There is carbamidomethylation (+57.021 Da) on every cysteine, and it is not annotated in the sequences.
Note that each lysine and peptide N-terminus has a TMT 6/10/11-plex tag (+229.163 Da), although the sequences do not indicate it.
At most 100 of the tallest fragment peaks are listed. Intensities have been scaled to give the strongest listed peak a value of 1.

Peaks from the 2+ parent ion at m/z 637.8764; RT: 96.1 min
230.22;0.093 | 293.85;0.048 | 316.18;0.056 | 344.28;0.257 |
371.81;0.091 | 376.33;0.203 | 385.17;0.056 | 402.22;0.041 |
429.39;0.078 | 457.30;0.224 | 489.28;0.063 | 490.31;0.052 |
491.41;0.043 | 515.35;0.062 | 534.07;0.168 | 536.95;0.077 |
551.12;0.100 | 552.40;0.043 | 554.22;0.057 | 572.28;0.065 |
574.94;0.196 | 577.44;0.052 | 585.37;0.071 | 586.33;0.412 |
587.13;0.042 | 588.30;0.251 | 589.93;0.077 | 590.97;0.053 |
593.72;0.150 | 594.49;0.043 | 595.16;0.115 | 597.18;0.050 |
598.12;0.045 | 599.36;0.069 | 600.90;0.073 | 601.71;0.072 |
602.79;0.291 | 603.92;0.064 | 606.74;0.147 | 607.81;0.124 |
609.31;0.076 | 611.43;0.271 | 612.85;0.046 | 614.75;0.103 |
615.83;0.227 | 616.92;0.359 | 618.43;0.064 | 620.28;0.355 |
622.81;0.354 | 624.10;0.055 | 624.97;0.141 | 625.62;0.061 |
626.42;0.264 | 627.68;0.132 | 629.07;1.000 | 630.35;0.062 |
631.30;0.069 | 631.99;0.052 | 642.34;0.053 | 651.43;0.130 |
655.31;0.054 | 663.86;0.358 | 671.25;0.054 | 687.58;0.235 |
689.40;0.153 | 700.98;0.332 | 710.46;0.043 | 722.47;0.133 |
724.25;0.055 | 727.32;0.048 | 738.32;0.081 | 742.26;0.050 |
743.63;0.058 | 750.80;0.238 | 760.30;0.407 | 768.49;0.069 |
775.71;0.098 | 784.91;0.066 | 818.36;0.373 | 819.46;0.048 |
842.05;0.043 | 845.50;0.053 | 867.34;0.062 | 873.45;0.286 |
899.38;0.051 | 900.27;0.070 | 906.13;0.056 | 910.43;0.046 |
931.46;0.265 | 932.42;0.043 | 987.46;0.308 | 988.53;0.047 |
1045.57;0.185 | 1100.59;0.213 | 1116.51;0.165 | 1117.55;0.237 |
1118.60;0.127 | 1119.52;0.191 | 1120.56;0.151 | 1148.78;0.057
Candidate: NLMTALNIR (firm)
Precursor mass error: +0.2 ppm
Explained intensity: 33%
Backbone bonds with an ion: 8 of 8
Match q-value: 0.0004
Observed mass: 1273.738 Da
Ion assignments:
316.18	a1
344.28	b1 or y6++
385.17	y3-NH3
402.22	y3
457.30	b2
515.35	y4
586.33	y5
588.30	b3
629.07	parent-H2O++
671.25	b4-H2O
689.40	b4
760.30	b5
818.36	y7
819.46	y7 13C
845.50	a6
873.45	b6
931.46	y8
932.42	y8 13C
987.46	b7
988.53	b7 13C
1100.59	b8

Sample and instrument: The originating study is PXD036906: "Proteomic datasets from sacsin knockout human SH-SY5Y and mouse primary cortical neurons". Derived from Mus musculus. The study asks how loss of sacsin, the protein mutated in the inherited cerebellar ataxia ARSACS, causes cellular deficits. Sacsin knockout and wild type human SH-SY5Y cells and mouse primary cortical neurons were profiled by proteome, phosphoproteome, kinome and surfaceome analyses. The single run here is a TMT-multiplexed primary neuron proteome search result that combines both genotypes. Digestion protease: trypsin. Fragmentation technique: CID. The fragment scans are low resolution (about ±0.5 m/z).